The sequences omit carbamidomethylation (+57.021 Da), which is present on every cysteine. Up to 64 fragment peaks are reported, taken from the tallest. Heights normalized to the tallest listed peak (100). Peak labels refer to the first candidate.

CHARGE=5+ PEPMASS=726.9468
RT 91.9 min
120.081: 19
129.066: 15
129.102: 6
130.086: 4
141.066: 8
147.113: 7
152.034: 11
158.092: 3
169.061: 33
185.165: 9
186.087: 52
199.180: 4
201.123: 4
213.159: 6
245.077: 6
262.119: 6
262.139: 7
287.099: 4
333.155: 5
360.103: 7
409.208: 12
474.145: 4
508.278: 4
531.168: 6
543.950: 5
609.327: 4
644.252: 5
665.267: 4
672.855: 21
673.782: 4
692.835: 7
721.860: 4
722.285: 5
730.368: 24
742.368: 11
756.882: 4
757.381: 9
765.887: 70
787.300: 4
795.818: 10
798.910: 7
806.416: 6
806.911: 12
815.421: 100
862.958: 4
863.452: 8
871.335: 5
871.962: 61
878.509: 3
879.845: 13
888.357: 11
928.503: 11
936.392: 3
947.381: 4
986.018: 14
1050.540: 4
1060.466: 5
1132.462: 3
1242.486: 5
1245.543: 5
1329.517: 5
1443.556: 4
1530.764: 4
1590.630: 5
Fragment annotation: y1 147.113, y2 262.139, y3 409.208, y4 508.278, y5 609.327, y7 878.509, y11(2+) 672.855, y12(2+) 730.368, y13 1530.764, y13(2+) 765.887, y14(2+) 815.421, y14(3+) 543.950, y15(2+) 871.962, y16(2+) 928.503, y17(2+) 986.018, y18(2+) 1050.540, b2 186.087, b3 333.155, b10 1132.462, b11 1245.543, b16(2+) 888.357, y1-18 129.102, y1-17 130.086, y12-17(2+) 721.860, y13-18(2+) 756.882, y14-18(2+) 806.416, y14-17(2+) 806.911, y15-18(2+) 862.958, y15-17(2+) 863.452, b2-17 169.061, b16-17(2+) 879.845, b17-17(2+) 936.392, a2 158.092, internal-IV-28 185.165, internal-TV 201.123, internal-IV 213.159, internal-DE 245.077, internal-FN 262.119, internal-GND 287.099, internal-DED 360.103, internal-NDED 474.145, immonium F 120.081
Putative peptide: GQFNSPHGFCLGNDEDIIVADTNNHRITVFDK
Certainty: almost certain, 99%
Elemental formula: C157H236N46O52S | Precursor error: +0.5 ppm | Share of listed intensity explained: 80% | Bond coverage: 18 of 31 | Source protein: Brain tumor protein-like (LOC113508404, A0A7E5X1Z5) | Location: 605-636 | Species: Trichoplusia ni | Measured neutral mass: 3629.698 Da | Order not fixed by the main ion series: G1-Q2, N4-C10, G12-D14, T22-H25, R26-I27

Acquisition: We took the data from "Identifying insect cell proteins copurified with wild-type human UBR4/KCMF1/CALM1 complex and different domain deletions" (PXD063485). The sample under study is from Trichoplusia ni. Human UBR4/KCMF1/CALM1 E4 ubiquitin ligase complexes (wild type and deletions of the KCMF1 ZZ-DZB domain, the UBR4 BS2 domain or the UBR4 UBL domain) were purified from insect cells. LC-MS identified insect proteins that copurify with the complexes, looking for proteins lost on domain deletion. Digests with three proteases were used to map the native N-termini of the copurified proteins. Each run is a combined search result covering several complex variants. Experimental condition: strain: High Five cells; material: purified recombinant human UBR4/KCMF1/CALM1 complex with copurified insect proteins; extract: HisTrap affinity and size-exclusion purification. Protease: trypsin. How were the spectra acquired? On Orbitrap Exploris 480, using HCD.